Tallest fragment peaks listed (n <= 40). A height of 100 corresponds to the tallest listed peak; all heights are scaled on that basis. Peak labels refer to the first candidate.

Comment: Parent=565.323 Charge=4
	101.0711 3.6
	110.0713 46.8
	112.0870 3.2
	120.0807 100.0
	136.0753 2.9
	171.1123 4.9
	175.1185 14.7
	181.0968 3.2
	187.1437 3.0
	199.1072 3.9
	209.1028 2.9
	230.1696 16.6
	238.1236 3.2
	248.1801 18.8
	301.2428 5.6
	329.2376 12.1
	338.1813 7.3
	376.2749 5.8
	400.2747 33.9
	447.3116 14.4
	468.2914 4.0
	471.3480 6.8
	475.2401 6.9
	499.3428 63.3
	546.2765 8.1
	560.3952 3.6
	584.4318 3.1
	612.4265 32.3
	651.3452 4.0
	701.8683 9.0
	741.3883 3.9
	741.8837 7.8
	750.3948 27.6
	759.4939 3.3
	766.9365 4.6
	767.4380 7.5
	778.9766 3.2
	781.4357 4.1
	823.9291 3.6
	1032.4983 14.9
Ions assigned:
y1 +R: 175.1185
y2 +Y: 338.1813
y3 +H: 475.2401
y3 2+: 238.1236
y4 +A: 546.2765
y9: 1032.4983
y11 2+ +LR: 651.3452
y12 2+ +T: 701.8683
y13 2+ +P: 750.3948
y14 2+ +F: 823.9291
b1 +[+229.1629]-V: 329.2376
b2 +A: 400.2747
b3 +V: 499.3428
b4 +L: 612.4265
b5 +F: 759.4939
y13-H2O 2+: 741.3883
y13-NH3 2+: 741.8837
a1: 301.2428
a3: 471.3480
a4: 584.4318
int(AV): 171.1123
int(PT-H2O): 181.0968
int(PT): 199.1072
int(AH): 209.1028
int(PTLR): 468.2914
imm. Q: 101.0711
imm. H: 110.0713
imm. R-NH3: 112.0870
imm. F: 120.0807
imm. Y: 136.0753
tag ion: 230.1696
Interpretation: [+229.1629]-VAVLFPTLRPGGFQAHYR
Estimated probability: 99%
Mods: a TMT 6/10/11-plex tag on the N-terminus
Bonds covered: 12 of 17
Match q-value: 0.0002
Source protein: Sequestosome-1 (Sqstm1, Q64337)
Organism: Mus musculus
Observed mass: 2257.263 Da
Order not shown by the fragments: L8-R9, P10-Q14

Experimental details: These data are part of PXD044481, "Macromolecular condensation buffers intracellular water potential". The material is from Mus musculus. Lysis in urea, Lys-C/trypsin digestion, TMT10plex labelling, pooled, basic pH reverse-phase fractionation into 18 fractions, nanoLC-MS/MS on Q Exactive Plus, data-dependent acquisition. Experimental condition: material: primary lung fibroblasts; tmt channels: control, hypoosmotic, hyperosmotic, low temperature, high temperature (duplicates) mixed in one run. Peptides were produced with trypsin as the protease. Fragmentation was done with HCD.